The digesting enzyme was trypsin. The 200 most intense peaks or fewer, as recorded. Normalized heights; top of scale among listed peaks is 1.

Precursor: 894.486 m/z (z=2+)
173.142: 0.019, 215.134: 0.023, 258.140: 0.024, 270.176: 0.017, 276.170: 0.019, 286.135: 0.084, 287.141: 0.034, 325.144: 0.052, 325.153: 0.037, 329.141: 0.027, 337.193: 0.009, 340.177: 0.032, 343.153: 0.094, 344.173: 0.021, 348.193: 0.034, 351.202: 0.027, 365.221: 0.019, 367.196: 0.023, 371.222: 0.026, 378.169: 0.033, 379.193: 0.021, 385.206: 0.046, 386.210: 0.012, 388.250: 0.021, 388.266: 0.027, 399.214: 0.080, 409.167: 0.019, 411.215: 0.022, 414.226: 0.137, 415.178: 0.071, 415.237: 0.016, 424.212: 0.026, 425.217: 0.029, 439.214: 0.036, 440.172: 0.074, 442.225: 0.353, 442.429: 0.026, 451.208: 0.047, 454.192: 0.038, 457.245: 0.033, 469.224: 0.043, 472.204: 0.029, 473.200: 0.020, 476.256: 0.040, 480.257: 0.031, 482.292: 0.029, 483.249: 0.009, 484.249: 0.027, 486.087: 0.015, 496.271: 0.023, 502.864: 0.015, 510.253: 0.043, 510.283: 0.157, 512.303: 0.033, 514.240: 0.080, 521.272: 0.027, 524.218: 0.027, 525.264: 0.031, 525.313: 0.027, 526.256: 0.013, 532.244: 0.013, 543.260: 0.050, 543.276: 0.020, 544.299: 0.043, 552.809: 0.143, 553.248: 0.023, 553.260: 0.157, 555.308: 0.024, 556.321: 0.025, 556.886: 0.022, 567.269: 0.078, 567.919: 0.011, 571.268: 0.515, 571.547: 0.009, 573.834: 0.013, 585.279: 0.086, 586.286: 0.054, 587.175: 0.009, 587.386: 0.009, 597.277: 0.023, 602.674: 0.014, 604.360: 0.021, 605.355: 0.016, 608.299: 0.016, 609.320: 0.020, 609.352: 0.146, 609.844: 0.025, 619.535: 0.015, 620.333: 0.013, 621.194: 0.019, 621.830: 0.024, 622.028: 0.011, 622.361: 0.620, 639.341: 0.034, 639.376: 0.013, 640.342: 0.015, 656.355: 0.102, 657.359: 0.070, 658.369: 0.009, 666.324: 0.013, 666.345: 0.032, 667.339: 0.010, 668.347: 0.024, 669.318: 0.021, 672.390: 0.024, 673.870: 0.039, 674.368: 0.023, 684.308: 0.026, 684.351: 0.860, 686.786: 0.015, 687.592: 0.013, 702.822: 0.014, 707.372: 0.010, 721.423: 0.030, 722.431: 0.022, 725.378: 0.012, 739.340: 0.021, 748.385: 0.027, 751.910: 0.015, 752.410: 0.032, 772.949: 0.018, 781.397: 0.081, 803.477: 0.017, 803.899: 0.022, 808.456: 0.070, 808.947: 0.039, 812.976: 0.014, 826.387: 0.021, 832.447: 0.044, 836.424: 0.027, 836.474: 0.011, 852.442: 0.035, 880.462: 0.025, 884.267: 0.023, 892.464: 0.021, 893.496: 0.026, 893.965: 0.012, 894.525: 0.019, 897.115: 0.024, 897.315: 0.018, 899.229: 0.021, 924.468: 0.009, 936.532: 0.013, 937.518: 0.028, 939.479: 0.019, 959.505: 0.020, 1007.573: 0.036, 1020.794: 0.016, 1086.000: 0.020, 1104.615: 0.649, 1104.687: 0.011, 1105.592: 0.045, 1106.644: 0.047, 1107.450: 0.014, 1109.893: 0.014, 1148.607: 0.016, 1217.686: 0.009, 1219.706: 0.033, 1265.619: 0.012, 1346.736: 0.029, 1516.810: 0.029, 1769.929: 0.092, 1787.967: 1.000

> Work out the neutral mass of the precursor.
By the relation M = (m/z − 1.00728) × 2, M is 1786.957 Da.

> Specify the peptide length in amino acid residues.
17 residues long.

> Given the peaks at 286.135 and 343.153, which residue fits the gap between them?
Here the gap is 57.018, a match for glycine (G) with its residue mass of 57.021.

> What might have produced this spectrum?
GDLGVEIPASQVPHIQK, 99%

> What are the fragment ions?
b7 (684.35), y10 (1104.62), y5 (622.36), b6 (571.27), b5 (442.23), b6-H2O (553.26), y11++ (609.35), y10++ (552.81), a7 (656.36), b4 (343.15), b3 (286.14), b8 (781.40), a7 iso1 (657.36), y15++ (808.46), int DLGV (385.21), y7-NH3 (832.45), y10-NH3++ (544.30), int PHIQ (476.26), y12++ (673.87), b4-H2O (325.15), y9 (1007.57), b9 (852.44), b3 iso1 (287.14), b7-H2O (666.35), y6 (721.42), y12 (1346.74), y4 (525.31), b15-H2O++ (748.39), y3-NH3 (371.22), b5-H2O (424.21), a3 (258.14), y12++ iso1 (674.37), y6 iso1 (722.43), y3 (388.25), a6 (543.28), b10 (939.48), b12-H2O (1148.61), y14++ (751.91), y8 (936.53), int DLGV iso1 (386.21), int PASQV (483.25), y11 (1217.69)

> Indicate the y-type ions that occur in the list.
y3, y4, y5, y6, y8, y9, y10, y11, y12, y14 and y15.